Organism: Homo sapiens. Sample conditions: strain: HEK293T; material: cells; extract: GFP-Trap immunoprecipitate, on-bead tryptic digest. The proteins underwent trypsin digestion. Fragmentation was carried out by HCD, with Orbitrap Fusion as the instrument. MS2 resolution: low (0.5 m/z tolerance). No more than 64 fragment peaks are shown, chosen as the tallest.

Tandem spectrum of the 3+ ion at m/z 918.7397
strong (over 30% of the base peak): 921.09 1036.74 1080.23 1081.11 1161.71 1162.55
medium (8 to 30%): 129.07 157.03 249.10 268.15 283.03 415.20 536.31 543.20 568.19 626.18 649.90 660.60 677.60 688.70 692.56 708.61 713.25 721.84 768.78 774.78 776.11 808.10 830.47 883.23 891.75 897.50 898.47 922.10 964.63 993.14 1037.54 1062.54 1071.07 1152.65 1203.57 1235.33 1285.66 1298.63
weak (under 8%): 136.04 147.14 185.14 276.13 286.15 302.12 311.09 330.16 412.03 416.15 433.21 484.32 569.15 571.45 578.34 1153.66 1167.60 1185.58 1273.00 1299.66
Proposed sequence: LATM(+15.99)YSSGSPEGGSDSSESRSEFLEK [near certain]
Modified residues: oxidation on M4 | Precursor mass error: -0.0 ppm | Explained intensity: 56% | Cleavages seen: 12 of 25 | Protein: E3 ubiquitin-protein ligase HECTD1 (HECTD1, Q9ULT8) | Species: Homo sapiens | Measured neutral mass: 2753.197 Da
Fragment assignments: y17^2 921.09, y21^2 1080.23, y22^2 1161.71, y20^2 1036.74, y19^2 or b20-H2O^2 993.14, y18^2 964.63, y21-H2O^2 1071.07, y15^2 808.10, y22-H2O^2 1152.65, b4-H2O 415.20, y23^2 1235.33, y22^3 774.78, y11^2 649.90, a2 157.03, y4 536.31, a5 568.19, y11 1298.63, b3-H2O 268.15, y1-H2O 129.07, y24^2 1285.66, b2 185.14, b3 286.15, b5-H2O 578.34, y1 147.14, imm(Y) 136.04, y2 276.13, b4 433.21, y11 iso1 1299.66